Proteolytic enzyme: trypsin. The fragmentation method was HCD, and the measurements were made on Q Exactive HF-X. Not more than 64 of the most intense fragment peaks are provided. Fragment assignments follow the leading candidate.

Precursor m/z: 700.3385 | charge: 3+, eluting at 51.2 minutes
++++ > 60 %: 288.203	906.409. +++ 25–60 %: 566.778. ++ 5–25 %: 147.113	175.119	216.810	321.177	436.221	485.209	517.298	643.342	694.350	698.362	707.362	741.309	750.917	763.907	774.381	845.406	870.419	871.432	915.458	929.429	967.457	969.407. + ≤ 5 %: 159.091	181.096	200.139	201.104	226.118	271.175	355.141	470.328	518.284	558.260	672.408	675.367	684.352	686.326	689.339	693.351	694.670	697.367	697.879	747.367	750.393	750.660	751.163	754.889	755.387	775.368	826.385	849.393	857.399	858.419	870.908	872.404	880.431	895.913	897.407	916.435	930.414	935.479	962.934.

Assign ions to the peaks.
  159.09 Imm-W
  175.12 y1
  271.18 y2-NH3
  288.20 y2
  558.26 b9-NH3++
  566.78 b9++
  694.35 y6
  694.67 precursor-NH3+++
  747.37 b6
  775.37 b13++
  826.39 y14++
  880.43 y7
  897.41 b15-H2O++
  906.41 b15++
  967.46 y8

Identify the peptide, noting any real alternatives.
YQRGLERNDSWGSFDLR, probability 99%

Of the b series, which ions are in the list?
b6, b9, b13 and b15.